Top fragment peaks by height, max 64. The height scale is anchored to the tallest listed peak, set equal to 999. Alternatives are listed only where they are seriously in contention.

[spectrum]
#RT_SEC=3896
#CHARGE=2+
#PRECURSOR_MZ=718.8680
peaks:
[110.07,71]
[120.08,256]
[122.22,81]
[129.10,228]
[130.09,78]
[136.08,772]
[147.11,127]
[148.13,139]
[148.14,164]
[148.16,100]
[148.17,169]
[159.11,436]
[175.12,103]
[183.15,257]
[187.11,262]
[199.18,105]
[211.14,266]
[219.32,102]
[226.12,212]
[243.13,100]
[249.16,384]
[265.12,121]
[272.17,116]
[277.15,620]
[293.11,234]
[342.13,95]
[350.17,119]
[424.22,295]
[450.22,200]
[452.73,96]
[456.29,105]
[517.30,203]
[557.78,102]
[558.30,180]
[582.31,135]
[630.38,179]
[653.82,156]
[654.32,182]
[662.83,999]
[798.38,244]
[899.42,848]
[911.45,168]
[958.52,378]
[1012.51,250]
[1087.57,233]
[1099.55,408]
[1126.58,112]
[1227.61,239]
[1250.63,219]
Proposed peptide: SVYENDVLEQLK 99%
Modified residues: none | Chemical formula: C63H101N15O23 | Theoretical neutral mass: 1435.7195 Da | Precursor error: +1.4 ppm | Explained intensity: 28% | Cleavages seen: 6 of 11 | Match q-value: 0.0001 | Source protein: Regulation of nuclear pre-mRNA domain-containing protein 1A (RPRD1A, Q96P16) | Protein's organism: Homo sapiens | Neutral mass: 1435.721 Da | Residues the ladder does not order: S1-V2, N5-V7, E9-L11
Assignments: 147.11 y1 +K, 517.30 y4 +EQL, 630.38 y5 +L, 958.52 y8 +NDV, 1087.57 y9 +E, 1250.63 y10 +Y, 187.11 b2 +SV, 350.17 b3 +Y, 129.10 y1-18, 130.09 y1-17, 159.11 a2, 136.08 Y immonium
Apparently also in the isolation window: IPQSTLSEFYPR (2+), giving 175.12 y1, 211.14 b2, 272.17 y2, 582.31 y4, 798.38 y6, 1012.51 y8, 1099.55 y9

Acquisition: Sample organism: Homo sapiens. Sample details: strain: HaCaT; material: keratinocyte cell lysate; medium: DMEM with 10% fetal bovine serum. Digest: trypsin. MS/MS on Orbitrap Fusion, fragmentation by HCD.